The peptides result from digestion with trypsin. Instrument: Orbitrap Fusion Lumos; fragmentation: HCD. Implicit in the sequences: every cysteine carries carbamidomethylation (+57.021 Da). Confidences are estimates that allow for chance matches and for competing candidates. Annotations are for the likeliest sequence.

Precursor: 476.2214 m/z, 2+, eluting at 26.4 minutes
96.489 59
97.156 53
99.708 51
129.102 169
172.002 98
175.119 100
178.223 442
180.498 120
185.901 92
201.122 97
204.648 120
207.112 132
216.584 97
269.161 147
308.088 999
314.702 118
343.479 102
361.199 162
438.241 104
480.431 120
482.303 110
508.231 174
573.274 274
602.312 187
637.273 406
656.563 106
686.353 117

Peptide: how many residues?
A total of 8 residues.

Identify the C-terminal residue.
R (arginine).

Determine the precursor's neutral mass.
M = (m/z − 1.00728) × 2 = 950.428 Da.

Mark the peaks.
637.273 → y4
573.274 → y4-CH4SO
508.231 → y3
361.199 → y2
175.119 → y1

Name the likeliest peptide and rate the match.
1) GGSLEM[+15.9949]WR 0.99

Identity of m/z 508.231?
The identity of the m/z 508.231 peak is y3: the last 3 residues (MWR), charge 1+.

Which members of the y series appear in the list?
y1, y2, y3 and y4.

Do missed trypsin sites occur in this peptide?
Zero.